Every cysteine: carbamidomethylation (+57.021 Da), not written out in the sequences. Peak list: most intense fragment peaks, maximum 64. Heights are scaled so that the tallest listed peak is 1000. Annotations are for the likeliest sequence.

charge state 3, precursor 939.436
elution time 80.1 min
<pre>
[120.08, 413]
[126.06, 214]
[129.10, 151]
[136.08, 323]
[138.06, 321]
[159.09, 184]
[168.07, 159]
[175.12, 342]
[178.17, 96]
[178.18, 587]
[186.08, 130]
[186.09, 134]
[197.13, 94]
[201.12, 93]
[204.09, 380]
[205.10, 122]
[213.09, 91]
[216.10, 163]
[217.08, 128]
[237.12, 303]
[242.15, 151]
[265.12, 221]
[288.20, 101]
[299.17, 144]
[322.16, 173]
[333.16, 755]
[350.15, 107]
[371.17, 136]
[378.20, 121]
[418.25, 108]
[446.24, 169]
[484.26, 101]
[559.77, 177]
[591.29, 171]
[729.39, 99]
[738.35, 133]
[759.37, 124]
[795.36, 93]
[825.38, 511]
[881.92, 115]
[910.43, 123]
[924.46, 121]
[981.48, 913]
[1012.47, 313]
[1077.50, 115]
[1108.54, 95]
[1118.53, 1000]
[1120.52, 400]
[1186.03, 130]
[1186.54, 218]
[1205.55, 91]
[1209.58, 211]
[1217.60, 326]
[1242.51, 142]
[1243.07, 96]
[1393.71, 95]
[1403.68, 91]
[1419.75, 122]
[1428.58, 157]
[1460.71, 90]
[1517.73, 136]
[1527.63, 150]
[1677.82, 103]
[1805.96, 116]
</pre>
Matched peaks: {"immonium F": 120.08, "immonium W": 159.09, "y1": 175.12, "int(GQ)": 186.09, "b2": 205.10, "int(GTG)": 216.10, "int(SE)": 217.08, "int(QL)": 242.15, "int(GQL)": 299.17, "b3": 333.16, "a4": 418.25, "b4": 446.24, "y11^2+": 559.77, "y6": 591.29, "y7": 738.35, "y15^2+": 759.37, "y8": 825.38, "y18^2+": 881.92, "y19^2+": 910.43, "y9": 924.46, "y10": 981.48, "y21^2+": 1012.47, "y11": 1118.53, "y23^2+": 1120.52, "y24^2+": 1186.03, "y24^2+ M+1": 1186.54, "y12": 1217.60, "y13": 1403.68, "y14": 1460.71, "y15": 1517.73}
Putative peptide: FGQLMSEFGGSGTGGWVHGVSFSASGNR
Conf.: 99%
Formula: C123H178N36O39S
Share of listed intensity explained: 59%
Backbone bonds with an ion: 18 of 27
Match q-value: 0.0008
From protein: Actin-related protein 2/3 complex subunit 1A (Arpc1a, Q9R0Q6)
Residues: 191-218
Stretches of unproven order: F1-G2, S6-E7, F8-G9, S11-T13, S23-N27

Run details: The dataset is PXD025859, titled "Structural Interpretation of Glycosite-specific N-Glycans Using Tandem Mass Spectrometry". The digestion used trypsin. Instrument: Orbitrap Fusion Lumos, HCD.